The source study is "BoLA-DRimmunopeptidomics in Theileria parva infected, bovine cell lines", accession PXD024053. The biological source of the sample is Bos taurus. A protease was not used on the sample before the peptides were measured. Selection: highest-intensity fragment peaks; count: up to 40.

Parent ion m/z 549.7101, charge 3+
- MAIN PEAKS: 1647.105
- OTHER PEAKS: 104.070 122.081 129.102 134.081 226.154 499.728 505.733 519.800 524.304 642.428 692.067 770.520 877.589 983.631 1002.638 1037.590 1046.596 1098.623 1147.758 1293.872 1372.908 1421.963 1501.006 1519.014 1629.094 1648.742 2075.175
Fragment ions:
m/z 642.428: y6
m/z 770.520: y7 +K
m/z 1293.872: y12
m/z 1421.963: y13 +K
m/z 1519.014: y14 +P
m/z 226.154: b2 +KP
m/z 877.589: b8
m/z 1147.758: b11 +KAA
m/z 1372.908: b13 +PK
m/z 1501.006: b14 +K
m/z 129.102: y1-H2O
m/z 1647.105: precursor
Call: KPKVAKPKKAAPKKK
Estimated probability: 99%
Close rivals: none in contention
PTMs: none | Calculated monoisotopic mass: 1646.1083 Da | Precursor mass error: +0.1 ppm | Intensity explained: 66% | Protein match: Histone H1.2 (H1-2, P02253) | Location: 199-213 | Organism: Bos taurus | Neutral mass: 1646.108 Da | Order not fixed by the main ion series: V4-K8, P12-K13